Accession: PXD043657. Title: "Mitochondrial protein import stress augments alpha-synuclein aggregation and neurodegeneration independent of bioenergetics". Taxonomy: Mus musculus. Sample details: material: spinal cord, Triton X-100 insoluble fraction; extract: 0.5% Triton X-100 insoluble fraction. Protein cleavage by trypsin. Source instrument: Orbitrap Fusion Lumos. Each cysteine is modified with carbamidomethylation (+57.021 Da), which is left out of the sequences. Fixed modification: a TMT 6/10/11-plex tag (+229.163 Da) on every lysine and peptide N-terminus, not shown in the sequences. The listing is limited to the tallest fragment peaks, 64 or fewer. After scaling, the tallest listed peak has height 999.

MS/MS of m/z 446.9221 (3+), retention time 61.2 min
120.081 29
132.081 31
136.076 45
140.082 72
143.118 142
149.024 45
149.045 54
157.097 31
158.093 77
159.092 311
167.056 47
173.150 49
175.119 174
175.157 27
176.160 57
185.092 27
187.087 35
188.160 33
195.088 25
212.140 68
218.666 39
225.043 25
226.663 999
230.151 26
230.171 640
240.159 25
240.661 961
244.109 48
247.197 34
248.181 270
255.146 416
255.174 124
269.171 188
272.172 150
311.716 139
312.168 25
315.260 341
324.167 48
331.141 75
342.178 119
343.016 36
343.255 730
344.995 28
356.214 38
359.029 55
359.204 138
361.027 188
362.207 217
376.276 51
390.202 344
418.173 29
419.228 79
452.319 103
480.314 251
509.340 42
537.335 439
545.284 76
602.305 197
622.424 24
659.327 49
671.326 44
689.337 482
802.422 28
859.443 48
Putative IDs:
1. LHGISGWSPR 99%
Modifications: only the fixed ones
Monoisotopic mass: 1337.7407 Da
Matched intensity: 63%
Bonds covered: 9 of 9
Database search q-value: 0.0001
Protein's organism: Mus musculus
Observed mass: 1337.744 Da
Order taken from the database: none
Explained peaks: {"157.10": "int. SP-CO", "158.09": "y1-NH3", "159.09": "immonium W", "175.12": "y1", "185.09": "int. SP", "195.09": "int. HG", "230.17": "intact tag", "240.66": "b2++", "244.11": "int. GW", "255.15": "y2-NH3", "269.17": "b3++", "272.17": "y2", "315.26": "a1", "331.14": "int. SGW", "342.18": "y3-NH3", "343.26": "b1", "359.20": "y3", "418.17": "int. SGWS", "452.32": "a2", "480.31": "b2", "509.34": "a3", "537.34": "b3", "545.28": "y4", "602.31": "y5", "671.33": "y6-H2O", "689.34": "y6", "802.42": "y7", "859.44": "y8"}